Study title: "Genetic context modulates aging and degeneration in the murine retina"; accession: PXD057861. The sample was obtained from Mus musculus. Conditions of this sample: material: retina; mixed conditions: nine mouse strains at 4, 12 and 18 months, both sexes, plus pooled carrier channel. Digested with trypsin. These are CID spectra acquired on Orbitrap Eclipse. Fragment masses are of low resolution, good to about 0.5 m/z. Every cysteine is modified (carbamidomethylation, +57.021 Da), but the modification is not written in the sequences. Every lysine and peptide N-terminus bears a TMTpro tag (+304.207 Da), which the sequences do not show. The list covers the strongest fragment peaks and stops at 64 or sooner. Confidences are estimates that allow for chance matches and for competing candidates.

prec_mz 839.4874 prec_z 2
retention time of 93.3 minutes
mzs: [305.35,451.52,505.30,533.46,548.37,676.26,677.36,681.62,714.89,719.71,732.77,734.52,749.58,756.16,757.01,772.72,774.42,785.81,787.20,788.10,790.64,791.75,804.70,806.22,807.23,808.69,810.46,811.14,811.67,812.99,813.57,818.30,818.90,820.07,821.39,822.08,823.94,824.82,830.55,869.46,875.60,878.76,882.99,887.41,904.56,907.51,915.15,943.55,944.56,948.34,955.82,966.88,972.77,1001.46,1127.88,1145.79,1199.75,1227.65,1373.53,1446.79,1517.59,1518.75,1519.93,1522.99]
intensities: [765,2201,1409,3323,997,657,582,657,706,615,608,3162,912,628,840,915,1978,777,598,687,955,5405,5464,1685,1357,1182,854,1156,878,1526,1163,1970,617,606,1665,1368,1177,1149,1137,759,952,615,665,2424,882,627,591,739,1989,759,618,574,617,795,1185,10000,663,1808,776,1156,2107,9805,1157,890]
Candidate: PMPGSLGPWK, near certain, 99%
Elemental formula: C66[13C]14H126N14[15N]4O18S
Explained intensity: 38%
Bond coverage: 5 of 9
Order not fixed by the main ion series: P1-M2, P3-S5, P8-W9
What each peak is:
y1	451.52
a2	505.30
b2	533.46
y3	734.52
b5	774.42
y4	791.75
precursor-H2O^2+	830.55
b6-H2O	869.46
b6	887.41
y5	904.56
b7	944.56
y8	1145.79
a9	1199.75
b9	1227.65